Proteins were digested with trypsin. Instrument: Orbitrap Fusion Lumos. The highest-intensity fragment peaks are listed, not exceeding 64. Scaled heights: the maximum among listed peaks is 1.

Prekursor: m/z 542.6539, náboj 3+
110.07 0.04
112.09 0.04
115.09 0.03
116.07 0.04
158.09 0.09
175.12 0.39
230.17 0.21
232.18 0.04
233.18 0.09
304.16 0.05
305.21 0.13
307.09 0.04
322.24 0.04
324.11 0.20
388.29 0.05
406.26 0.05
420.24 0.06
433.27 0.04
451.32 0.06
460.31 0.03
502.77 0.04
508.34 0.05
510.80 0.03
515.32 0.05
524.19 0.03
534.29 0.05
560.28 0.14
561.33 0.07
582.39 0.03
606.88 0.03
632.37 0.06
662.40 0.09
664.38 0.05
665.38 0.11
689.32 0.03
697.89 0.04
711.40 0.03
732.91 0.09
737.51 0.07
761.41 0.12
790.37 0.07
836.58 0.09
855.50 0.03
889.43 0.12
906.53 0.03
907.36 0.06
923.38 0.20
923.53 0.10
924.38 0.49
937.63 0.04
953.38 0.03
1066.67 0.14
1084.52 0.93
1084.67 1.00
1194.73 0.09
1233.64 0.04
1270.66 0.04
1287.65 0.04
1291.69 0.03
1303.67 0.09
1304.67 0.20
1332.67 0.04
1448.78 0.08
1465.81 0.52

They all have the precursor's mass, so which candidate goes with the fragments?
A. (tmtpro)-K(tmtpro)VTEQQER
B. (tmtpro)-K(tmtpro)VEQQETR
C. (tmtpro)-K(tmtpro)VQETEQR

Result: A, (tmtpro)-K(tmtpro)VTEQQER. b and y ion matches: 11 for A, 5 for B and 7 for C.

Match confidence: almost certain, 99%
Fragment assignments: 112.09 (immonium R-17) | 158.09 (y1-17) | 175.12 (y1) | 304.16 (y2) | 305.21 (intact tag) | 460.31 (b3-18^2) | 560.28 (y4) | 689.32 (y5) | 737.51 (b1) | 790.37 (y6) | 836.58 (b2) | 889.43 (y7) | 937.63 (b3) | 1066.67 (b4) | 1194.73 (b5)